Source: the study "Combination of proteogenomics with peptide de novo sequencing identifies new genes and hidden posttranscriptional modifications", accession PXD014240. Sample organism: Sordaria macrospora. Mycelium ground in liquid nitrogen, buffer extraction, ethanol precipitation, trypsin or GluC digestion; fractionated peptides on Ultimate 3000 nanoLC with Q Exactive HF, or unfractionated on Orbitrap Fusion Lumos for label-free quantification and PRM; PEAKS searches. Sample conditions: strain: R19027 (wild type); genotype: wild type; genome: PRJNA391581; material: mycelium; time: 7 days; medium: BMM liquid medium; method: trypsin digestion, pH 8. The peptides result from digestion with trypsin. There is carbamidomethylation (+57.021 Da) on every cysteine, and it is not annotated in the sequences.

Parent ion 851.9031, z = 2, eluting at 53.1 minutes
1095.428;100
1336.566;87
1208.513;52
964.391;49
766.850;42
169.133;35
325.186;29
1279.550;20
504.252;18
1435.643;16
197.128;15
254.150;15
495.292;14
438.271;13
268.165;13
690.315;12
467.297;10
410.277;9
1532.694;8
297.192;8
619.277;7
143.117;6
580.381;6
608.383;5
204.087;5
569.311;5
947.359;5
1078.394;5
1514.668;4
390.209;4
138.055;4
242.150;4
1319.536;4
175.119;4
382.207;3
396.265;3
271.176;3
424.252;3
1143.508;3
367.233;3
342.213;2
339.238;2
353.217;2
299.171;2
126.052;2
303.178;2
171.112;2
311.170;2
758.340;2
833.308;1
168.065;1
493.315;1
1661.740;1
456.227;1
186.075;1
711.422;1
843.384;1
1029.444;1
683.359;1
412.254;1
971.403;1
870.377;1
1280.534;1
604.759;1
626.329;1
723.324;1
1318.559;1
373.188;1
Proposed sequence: GLPVGAIMNCADNSGAR [very strong]
Formula: C68H115N23O24S2 | Share of listed intensity explained: 89% | Cleavages seen: 13 of 16 | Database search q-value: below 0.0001 | Order not shown by the fragments: G1-L2, N9-C10, G15-A16
Fragment assignments: y1 at 175.119, y3 at 303.178, y4 at 390.209, y5 at 504.252, y6 at 619.277, y7 at 690.315, y9 at 964.391, y10 at 1095.428, y11 at 1208.513, y11++ at 604.759, y12 at 1279.550, y13 at 1336.566, y14 at 1435.643, y15 at 1532.694, y15++ at 766.850, b2 at 171.112, b3 at 268.165, b4 at 367.233, b5 at 424.252, b6 at 495.292, y9-NH3 at 947.359, y10-NH3 at 1078.394, y13-H2O at 1318.559, y13-NH3 at 1319.536, y15-H2O at 1514.668, y15-NH3++ at 758.340, a2 at 143.117, a4 at 339.238, a6 at 467.297, prec-NH3++ at 843.384, int(PV-CO) at 169.133, int(PV) at 197.128, int(GAI) at 242.150, int(PVG) at 254.150, int(PVGA) at 325.186, int(GAIM) at 373.188, int(PVGAI) at 438.271, int(PVGAIM) at 569.311